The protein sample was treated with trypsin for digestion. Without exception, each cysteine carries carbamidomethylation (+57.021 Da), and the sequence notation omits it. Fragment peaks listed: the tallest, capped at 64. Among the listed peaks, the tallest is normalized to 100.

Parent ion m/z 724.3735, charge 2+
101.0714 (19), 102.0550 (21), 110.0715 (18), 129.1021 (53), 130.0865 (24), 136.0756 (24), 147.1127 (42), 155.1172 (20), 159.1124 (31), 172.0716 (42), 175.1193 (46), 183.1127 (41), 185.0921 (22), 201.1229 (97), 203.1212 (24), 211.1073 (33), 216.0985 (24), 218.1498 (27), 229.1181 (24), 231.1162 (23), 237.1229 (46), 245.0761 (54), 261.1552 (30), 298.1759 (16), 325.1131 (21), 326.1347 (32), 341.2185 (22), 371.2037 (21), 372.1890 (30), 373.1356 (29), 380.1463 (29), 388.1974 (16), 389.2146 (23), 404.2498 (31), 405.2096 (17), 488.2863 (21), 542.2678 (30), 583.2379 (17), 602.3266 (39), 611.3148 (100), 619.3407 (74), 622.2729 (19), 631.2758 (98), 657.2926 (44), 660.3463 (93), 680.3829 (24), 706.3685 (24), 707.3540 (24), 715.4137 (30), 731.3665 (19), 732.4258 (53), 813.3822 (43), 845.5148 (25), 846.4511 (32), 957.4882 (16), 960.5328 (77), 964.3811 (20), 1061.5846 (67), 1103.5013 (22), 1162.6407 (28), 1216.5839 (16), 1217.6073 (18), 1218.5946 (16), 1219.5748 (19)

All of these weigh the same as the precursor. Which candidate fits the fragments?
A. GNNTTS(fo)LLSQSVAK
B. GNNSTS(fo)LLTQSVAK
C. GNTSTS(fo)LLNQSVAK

Candidate A, GNNTTS(fo)LLSQSVAK. Matched b and y fragment ions: 10 for A, 5 for B and 4 for C.

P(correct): 90%
Peak assignments:
* 101.0714 = imm. Q
* 129.1021 = y1-H2O
* 130.0865 = y1-NH3
* 147.1127 = y1
* 172.0716 = b2
* 201.1229 = y2-NH3
* 218.1498 = y2
* 404.2498 = y4
* 619.3407 = y6
* 732.4258 = y7
* 845.5148 = y8
* 960.5328 = y9
* 1061.5846 = y10
* 1162.6407 = y11